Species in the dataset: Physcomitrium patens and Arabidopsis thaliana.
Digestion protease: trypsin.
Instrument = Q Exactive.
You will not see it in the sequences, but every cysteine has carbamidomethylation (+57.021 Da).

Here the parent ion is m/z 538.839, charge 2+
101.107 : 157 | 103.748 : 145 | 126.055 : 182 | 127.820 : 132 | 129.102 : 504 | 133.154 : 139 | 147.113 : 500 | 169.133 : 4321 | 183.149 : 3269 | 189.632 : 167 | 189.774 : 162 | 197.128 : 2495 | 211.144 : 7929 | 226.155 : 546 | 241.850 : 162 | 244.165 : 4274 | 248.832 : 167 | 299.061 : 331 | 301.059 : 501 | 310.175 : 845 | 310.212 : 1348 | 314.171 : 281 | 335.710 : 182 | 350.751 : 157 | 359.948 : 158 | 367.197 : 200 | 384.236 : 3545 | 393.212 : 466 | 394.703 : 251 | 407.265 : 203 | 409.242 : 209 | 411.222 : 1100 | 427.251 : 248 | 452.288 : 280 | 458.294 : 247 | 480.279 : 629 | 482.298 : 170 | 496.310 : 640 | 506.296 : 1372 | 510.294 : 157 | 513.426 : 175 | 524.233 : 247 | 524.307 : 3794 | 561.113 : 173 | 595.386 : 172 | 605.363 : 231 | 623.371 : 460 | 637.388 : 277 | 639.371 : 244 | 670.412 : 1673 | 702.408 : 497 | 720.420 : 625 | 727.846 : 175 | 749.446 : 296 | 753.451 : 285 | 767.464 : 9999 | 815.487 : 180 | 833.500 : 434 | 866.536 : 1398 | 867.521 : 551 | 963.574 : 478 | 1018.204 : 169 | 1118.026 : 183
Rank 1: LPVPP[Oxidation]VTIPK 0.75 / anything else 0.25
Precursor neutral mass: 1075.663 Da
Annotated peaks:
K immonium: 101.107
y1-H2O: 129.102
y1: 147.113
int. PV-CO: 169.133
a2: 183.149
int. PV: 197.128
b2: 211.144
y2-H2O: 226.155
y2: 244.165
int. VPP[Oxidation]: 310.175
b3: 310.212
int. P[Oxidation]VT: 314.171
y6++: 335.710
y7++: 384.236
b4: 407.265
int. VPP[Oxidation]V: 409.242
int. PP[Oxidation]VT: 411.222
int. P[Oxidation]VTI: 427.251
y4: 458.294
y9++: 482.298
int. PVPP[Oxidation]V: 506.296
int. PP[Oxidation]VTI: 524.307
y6: 670.412
y7: 767.464
y8: 866.536